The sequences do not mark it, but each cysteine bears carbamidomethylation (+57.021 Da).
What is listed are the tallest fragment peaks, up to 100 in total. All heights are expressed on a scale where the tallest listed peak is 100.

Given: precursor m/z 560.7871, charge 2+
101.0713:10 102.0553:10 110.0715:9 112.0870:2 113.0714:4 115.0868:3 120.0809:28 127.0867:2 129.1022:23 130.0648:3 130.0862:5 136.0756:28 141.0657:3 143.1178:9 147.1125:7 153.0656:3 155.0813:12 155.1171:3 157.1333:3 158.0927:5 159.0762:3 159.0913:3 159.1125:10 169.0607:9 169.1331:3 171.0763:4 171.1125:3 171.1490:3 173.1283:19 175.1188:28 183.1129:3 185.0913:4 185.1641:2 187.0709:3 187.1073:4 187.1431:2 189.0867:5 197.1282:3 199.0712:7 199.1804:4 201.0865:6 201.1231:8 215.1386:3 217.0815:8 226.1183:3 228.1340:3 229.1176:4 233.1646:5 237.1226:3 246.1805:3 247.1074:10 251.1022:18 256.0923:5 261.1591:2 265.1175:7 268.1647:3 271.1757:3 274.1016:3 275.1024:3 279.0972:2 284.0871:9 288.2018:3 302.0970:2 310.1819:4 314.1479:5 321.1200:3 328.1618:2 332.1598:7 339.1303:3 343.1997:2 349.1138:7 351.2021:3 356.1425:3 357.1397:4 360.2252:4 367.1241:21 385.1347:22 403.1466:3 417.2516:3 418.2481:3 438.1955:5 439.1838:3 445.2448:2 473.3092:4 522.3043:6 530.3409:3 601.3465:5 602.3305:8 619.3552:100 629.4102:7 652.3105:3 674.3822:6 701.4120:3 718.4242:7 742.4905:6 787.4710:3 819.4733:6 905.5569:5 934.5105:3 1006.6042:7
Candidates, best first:
1. EGDTVPSFLR (prob. 99%)
PTMs: none
Molecular formula: C49H77N13O17
Calculated mass: 1119.5560 Da
Mass error: +3.2 ppm
Share of listed intensity explained: 41%
Organism: Homo sapiens
Residues whose order the peaks leave open: E1-G2, S7-F8
Ions assigned: y5 619.3552 | y1 175.1188 | imm. F 120.0809 | b4-18 385.1347 | a1 102.0553 | b2-18 169.0607 | b3-18 284.0871 | y5-17 602.3305 | y6 718.4242 | int(PSF) 332.1598 | y4 522.3043 | y7 819.4733 | y1-17 158.0927 | y5-18 601.3465 | int(PSF-18) 314.1479 | y5^2 310.1819 | y2-17 271.1757 | a2 159.0762 | y2 288.2018 | y6-17^2 351.2021 | b4 403.1466 | a3 274.1016 | b2 187.0709 | y3-17 418.2481 | imm. R-17 112.0870 | b3 302.0970 | int(PSFL) 445.2448

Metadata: Source organism: Homo sapiens. Sample details: material: peripheral blood mononuclear cells; treatment: inflammatory stimulation plus dexamethasone; extract: nuclear proteins; method: Q Exactive LC-MS/MS. Digest: trypsin. Fragmentation mode: HCD.